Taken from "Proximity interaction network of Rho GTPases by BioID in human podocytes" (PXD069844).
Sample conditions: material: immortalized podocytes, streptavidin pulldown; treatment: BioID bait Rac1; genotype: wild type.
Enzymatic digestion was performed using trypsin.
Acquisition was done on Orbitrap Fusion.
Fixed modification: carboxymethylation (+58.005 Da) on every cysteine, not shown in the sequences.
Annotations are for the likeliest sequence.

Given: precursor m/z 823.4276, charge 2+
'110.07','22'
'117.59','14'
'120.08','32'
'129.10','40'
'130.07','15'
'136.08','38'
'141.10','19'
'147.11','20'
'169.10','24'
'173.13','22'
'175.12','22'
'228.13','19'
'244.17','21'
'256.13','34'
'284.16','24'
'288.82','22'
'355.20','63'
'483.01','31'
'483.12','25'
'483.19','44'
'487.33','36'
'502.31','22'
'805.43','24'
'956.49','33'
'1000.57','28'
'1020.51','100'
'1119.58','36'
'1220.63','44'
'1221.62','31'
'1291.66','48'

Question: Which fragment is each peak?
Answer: {"y1": 147.11, "y4": 487.33, "y9": 1020.51, "y10": 1119.58, "y11": 1220.63, "y12": 1291.66, "b2": 169.10, "b3": 256.13, "b4": 355.20, "y1-H2O": 129.10, "a2": 141.10, "a3": 228.13, "internal-PSV": 284.16}

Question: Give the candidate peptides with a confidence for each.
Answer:
- APSVATVGSICDLNLK (high)

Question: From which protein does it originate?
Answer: Filamin-B (FLNB, O75369), residues 2105 to 2120.